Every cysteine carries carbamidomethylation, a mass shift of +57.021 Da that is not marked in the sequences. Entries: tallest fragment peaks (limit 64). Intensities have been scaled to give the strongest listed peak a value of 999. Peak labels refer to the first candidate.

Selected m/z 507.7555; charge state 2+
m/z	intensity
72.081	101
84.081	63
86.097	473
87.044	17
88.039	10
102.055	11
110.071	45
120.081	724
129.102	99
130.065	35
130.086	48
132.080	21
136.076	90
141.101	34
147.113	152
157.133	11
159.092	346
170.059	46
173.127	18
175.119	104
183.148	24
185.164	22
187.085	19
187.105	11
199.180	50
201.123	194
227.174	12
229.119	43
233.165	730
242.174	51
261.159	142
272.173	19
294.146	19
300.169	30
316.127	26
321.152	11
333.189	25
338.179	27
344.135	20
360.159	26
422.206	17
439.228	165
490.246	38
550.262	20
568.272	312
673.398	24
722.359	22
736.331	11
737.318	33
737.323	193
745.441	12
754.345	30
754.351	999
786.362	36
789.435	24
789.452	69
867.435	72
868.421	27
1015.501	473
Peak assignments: 175.119 y1+, 338.179 y2+, 439.228 y3+, 568.272 y4+, 754.351 y5+, 867.435 y6+, 261.159 b2+, 321.152 y2-NH3+, 422.206 y3-NH3+, 550.262 y4-H2O+, 737.323 y5-NH3+, 233.165 a2+, 300.169 internal LW, 316.127 internal WE, 86.097 imm L/I, 102.055 imm E, 120.081 imm F, 136.076 imm Y, 159.092 imm W
Proposed peptide: FLWETYR
Match confidence: very high
Modifications: none
Calculated monoisotopic mass: 1013.4971 Da
Precursor mass error: -0.6 ppm
Intensity explained: 69%
Bonds covered: 6 of 6
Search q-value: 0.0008
Neutral mass: 1013.496 Da
Order taken from the database: none

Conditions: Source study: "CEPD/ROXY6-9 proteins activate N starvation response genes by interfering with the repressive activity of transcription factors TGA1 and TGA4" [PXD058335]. Taxon: Arabidopsis thaliana. Sample details: strain: Col-0; material: root; treatment: biotin 150 µM, 1 h; extract: streptavidin pull-down of biotinylated proteins. Enzymatic digestion was performed using trypsin. MS used: Q Exactive HF. Where isotope peaks gave a fragment's charge, it was converted to its singly charged m/z.